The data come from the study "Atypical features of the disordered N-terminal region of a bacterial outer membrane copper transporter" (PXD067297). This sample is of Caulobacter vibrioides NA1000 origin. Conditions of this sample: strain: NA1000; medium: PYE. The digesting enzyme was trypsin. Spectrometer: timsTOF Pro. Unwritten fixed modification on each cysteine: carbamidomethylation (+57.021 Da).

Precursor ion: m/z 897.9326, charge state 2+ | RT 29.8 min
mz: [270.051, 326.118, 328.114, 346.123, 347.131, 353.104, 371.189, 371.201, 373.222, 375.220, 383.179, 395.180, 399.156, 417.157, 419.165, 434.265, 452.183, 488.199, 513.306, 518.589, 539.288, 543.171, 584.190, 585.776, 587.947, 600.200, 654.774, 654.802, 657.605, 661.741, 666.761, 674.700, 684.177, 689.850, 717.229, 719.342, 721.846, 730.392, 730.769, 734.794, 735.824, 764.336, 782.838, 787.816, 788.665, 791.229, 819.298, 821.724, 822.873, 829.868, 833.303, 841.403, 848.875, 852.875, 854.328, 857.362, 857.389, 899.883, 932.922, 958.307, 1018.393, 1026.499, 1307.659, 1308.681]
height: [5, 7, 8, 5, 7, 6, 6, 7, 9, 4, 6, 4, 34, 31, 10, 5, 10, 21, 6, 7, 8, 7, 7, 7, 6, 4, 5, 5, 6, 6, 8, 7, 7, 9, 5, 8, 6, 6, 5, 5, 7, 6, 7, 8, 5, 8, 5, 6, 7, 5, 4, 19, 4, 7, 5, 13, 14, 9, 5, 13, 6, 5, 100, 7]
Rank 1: (ac)-SDTAAPPSEPALENPTR 0.90
PTMs: acetylation on the N-terminus
Molecular formula: C75H119N21O30
Precursor mass error: +4.2 ppm
Matched intensity: 36%
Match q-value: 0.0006
Taxon: Caulobacter vibrioides
Observed mass: 1793.851 Da
Order not fixed by the main ion series: S1-T3, P6-N14, P15-R17
Labelled peaks: 328.114 = b3-H2O+ | 346.123 = b3+ | 373.222 = y3+ | 399.156 = b4-H2O+ | 417.157 = b4+ | 488.199 = b5+ | 689.850 = y13++ | 1307.659 = y12+